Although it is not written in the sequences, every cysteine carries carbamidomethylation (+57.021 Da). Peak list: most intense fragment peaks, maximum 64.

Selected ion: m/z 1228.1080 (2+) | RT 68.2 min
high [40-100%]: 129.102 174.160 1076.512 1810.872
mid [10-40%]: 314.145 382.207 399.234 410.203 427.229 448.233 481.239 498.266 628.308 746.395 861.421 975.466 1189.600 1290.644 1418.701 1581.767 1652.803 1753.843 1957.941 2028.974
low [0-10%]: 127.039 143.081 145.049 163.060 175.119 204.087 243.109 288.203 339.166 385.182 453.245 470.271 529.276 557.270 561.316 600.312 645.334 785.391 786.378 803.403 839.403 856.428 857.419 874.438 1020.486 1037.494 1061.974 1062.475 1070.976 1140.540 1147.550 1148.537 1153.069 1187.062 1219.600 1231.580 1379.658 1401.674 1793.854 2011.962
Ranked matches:
- AAGNIAFGTAYQTITNN[Deamidated]GQICLR	99%
PTMs: deamidation on N17
Molecular formula: C105H167N31O35S
Monoisotopic mass: 2454.1962 Da
Mass error: +2.2 ppm
Backbone bonds with an ion: 19 of 22
Organism: Candida albicans
Stretches of unproven order: G3-N4, G18-Q19
Ion assignments:
1810.87: y16
1076.51: y9
1581.77: y13
1290.64: y11
746.40: y6
1418.70: y12
1957.94: y17
1652.80: y14
448.23: y3
2028.97: y18
427.23: b5
410.20: b5-NH3
1189.60: y10
314.15: b4
481.24: b6-NH3
628.31: b7-NH3
975.47: y8
399.23: a5
1753.84: y15
498.27: b6
861.42: y7
561.32: y4
1147.55: b12-H2O
874.44: b10
645.33: b7
1037.49: b11
1401.67: y12-NH3
175.12: y1
857.42: b10-NH3
1148.54: b12-NH3
1219.60: p-NH3 2+
856.43: b10-H2O
803.40: b9
786.38: b9-NH3
470.27: a6
2011.96: y18-NH3
288.20: y2
143.08: b2
785.39: b9-H2O
1793.85: y16-NH3
1020.49: b11-NH3
243.11: int AGN

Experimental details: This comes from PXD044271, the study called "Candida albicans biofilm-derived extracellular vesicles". Taxonomy: Candida albicans. Proteomic identification of proteins carried by extracellular vesicles isolated from 48-h biofilms of Candida albicans, used to study the vesicles' roles in caspofungin tolerance, biofilm detachment and proteolytic activity. The deposited run covers vesicles from strain SC5314. Recorded for this sample: strain: SC5314; material: biofilm-derived extracellular vesicles; medium: RPMI 1640 with HEPES; time: 48 h biofilm growth. The proteins had been digested by trypsin. The instrument used was Q Exactive HF.